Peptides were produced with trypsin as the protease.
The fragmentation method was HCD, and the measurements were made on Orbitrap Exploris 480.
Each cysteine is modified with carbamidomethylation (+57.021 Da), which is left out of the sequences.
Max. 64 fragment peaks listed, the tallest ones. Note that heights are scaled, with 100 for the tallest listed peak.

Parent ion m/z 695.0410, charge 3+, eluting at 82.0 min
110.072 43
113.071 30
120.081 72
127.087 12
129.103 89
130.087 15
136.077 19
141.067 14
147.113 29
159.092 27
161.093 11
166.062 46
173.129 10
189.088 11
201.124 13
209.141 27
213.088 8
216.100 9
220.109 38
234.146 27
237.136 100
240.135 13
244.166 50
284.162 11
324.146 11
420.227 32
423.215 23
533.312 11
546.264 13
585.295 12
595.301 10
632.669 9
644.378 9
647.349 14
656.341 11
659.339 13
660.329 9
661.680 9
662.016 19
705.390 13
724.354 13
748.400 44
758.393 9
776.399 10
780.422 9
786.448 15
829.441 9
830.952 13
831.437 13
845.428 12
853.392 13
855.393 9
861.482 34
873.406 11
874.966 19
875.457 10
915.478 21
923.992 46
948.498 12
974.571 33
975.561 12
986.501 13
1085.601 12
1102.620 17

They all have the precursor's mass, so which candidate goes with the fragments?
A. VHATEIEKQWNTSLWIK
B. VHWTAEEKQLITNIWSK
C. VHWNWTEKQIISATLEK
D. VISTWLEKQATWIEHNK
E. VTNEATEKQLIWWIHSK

Answer: B

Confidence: confident
Interpreted peaks: b2 (237.14) | y1-H2O (129.10) | y15++ (923.99) | y6 (748.40) | immonium H (110.07) | y7 (861.48) | y8 (974.57) | y3 (420.23) | y1 (147.11) | y2 (234.15) | immonium W (159.09) | a2 (209.14) | b3 (423.22) | y15-NH3++ (915.48) | y16+++ (662.02) | y9 (1102.62) | y1-NH3 (130.09) | y5 (647.35) | b7 (853.39) | b9-H2O++ (546.26) | b6 (724.35) | y14++ (830.95) | y9-NH3 (1085.60) | y4 (533.31) | int(HW) (324.15) | b5 (595.30) | y13++ (780.42) | int(TN) (216.10)